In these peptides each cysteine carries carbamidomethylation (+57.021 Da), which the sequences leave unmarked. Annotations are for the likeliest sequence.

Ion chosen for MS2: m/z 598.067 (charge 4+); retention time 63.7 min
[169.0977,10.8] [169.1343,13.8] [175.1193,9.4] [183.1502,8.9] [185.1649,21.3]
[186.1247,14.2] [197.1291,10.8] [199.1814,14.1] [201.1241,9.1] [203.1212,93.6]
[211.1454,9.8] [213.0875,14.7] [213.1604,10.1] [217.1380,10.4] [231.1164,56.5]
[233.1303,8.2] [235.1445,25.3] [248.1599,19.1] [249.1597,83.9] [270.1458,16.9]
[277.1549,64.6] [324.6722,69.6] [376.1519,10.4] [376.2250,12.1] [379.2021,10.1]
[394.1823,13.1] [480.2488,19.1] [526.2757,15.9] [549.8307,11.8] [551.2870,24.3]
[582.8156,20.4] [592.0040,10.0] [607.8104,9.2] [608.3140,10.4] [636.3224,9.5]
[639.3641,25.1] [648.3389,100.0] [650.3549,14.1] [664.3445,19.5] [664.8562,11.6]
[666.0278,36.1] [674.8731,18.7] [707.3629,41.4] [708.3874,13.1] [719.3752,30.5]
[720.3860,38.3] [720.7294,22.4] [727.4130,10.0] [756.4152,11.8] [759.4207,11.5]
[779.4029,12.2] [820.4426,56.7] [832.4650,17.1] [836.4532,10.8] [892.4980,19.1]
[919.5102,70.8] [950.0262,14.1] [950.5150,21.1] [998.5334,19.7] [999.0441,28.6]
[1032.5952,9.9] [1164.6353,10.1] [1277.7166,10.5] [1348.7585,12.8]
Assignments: 248.1599 [y2]; 379.2021 [y3]; 480.2488 [y4]; 551.2870 [y5]; 648.3389 [y6]; 324.6722 [y6^2+]; 719.3752 [y7]; 832.4650 [y8]; 892.4980 [y15^2+]; 950.0262 [y16^2+]; 998.5334 [y17^2+]; 666.0278 [y17^3+]; 720.3860 [y18^3+]; 231.1164 [b2]; 394.1823 [b3]; 779.4029 [b12^2+]; 203.1212 [a2]; 270.1458 [int PAT]; 376.1519 [int YPD]
Ranked matches: {"MVYPDFKLRYMILAPATMTK": "confident"}
Modified residues: none
Intensity explained: 42%
Bond coverage: 11 of 19
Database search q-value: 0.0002
Protein match: Myosin heavy chain, muscle (PSYICH_LOCUS1747, A0A9P0CBR1)
Protein positions: 712-731
Taxon: Psylliodes chrysocephalus
Observed mass: 2388.239 Da
Residues the ladder does not order: M1-V2, F6-I12, T19-K20

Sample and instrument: Organism: Psylliodes chrysocephalus. The proteins had been digested by trypsin. Setup: Q Exactive, HCD.